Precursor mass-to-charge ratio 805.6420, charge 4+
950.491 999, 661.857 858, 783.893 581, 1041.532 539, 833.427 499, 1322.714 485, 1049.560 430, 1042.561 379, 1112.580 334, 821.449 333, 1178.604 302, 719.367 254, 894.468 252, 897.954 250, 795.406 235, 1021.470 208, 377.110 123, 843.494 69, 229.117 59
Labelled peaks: 795.406 = y6, 894.468 = y7, 1041.532 = y8, 1112.580 = y9, 1322.714 = y11, 661.857 = y11 2+, 719.367 = y12 2+, 783.893 = y13 2+, 833.427 = y14 2+, 897.954 = y15 2+, 1021.470 = y17 2+, 821.449 = b8, 950.491 = b9, 1049.560 = b10, 1178.604 = b11, 229.117 = int. VE, 377.110 = int. ESC(+57.02)
Proposed peptides:
1. VSILHDGVEVESC(+57.02)EVEDPLAFVETFKDR | strong
Monoisotopic mass: 3218.5442 Da | Mass error: -1.6 ppm | Intensity explained: 94% | Bonds covered: 13 of 27 | Protein: Anthranilate synthase component 1 (trpE, Q88QS1) | Position in protein: 76-103 | Organism: Pseudomonas putida | Stretches of unproven order: V1-V8, S12-C13, P18-L19, E23-R28

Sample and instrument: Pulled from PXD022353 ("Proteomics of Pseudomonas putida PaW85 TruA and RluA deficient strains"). The sample material stems from Pseudomonas putida KT2440. Sample conditions: strain: PaW85 (KT2440 isogenic); material: whole cells; genotype: wild type; medium: M9 glucose + casamino acids; time: mid-log phase. Proteins were proteolysed with trypsin. Instrument: LTQ Orbitrap XL.